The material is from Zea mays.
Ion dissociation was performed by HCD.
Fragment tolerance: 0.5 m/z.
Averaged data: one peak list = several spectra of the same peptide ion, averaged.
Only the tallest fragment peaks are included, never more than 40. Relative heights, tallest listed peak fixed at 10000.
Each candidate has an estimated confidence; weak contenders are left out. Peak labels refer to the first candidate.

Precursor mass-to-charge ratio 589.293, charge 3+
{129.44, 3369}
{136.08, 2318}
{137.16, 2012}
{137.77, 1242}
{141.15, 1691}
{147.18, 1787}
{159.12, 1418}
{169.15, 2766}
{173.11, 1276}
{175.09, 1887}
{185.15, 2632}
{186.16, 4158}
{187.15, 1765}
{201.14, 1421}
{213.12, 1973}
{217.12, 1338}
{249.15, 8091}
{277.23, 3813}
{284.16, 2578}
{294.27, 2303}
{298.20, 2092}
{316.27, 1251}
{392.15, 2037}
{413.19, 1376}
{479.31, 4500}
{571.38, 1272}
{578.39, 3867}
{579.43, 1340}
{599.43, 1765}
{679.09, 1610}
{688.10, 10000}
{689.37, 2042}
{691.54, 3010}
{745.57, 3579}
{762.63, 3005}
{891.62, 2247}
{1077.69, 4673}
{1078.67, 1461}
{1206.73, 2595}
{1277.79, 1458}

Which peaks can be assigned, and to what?
147.18 = y1 +K | 294.27 = y2 +F | 479.31 = y4 +GK | 578.39 = y5 +V | 691.54 = y6 +L | 762.63 = y7 +A | 891.62 = y8 +E | 298.20 = y8^3 | 1077.69 = y10 +GE | 1206.73 = y11 +E | 1277.79 = y12 +A | 688.10 = y13^2 +P | 745.57 = y14^2 +D | 277.23 = b2 +FE | 392.15 = b3 +D | 689.37 = b6 +PAE | 679.09 = y13-18^2 | 249.15 = a2 | 579.43 = y5 isotope | 1078.67 = y10 isotope

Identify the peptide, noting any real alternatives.
1. FEDPAEGEEALVGKFK | secure, 99%